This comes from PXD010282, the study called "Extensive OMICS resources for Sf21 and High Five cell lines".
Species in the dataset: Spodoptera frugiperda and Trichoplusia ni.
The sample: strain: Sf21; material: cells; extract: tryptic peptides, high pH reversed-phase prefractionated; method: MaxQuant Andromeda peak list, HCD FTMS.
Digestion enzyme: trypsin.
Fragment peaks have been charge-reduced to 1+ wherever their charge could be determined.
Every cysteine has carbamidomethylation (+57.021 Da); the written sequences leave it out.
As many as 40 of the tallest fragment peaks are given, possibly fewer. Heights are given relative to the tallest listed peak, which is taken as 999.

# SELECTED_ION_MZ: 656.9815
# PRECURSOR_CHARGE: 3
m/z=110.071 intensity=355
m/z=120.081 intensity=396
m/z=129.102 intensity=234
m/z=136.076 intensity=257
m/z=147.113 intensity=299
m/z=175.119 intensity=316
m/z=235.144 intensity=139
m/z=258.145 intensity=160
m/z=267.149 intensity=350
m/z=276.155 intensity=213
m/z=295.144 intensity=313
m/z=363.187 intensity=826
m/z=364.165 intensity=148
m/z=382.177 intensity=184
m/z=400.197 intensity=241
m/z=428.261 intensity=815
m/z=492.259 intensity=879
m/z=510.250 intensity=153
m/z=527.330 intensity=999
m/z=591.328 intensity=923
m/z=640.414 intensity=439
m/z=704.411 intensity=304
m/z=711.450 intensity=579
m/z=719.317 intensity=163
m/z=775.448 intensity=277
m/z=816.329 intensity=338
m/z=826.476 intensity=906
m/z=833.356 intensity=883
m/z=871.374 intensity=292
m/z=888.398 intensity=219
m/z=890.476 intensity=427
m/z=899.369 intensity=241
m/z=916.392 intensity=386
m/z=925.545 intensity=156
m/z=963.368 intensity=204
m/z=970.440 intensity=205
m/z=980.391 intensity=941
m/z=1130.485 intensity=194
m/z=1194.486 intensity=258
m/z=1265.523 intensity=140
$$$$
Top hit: VYHGFDNM[Oxidation]VDALVGM[Oxidation]LR, 0.99
Modifications: oxidation on M8 and oxidation on M15
Elemental formula: C86H133N23O26S2
Intensity explained: 76%
Cleavages seen: 10 of 16
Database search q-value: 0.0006
Peak assignments: y5-CH4SO = 527.33, b8 = 980.39, y5 = 591.33, y8-CH4SO = 826.48, b7 = 833.36, y4 = 492.26, y4-CH4SO = 428.26, y7-CH4SO = 711.45, y6-CH4SO = 640.41, y8 = 890.48, Imm-F = 120.08, b8-CH4SO = 916.39, Imm-H = 110.07, b7-NH3 = 816.33, y1 = 175.12, y6 = 704.41, y7 = 775.45, b10 = 1194.49, Imm-Y = 136.08, b3 = 400.20, b8-NH3 = 963.37, b10-CH4SO = 1130.49, b6 = 719.32, y9-CH4SO = 925.55, b11 = 1265.52, a2 = 235.14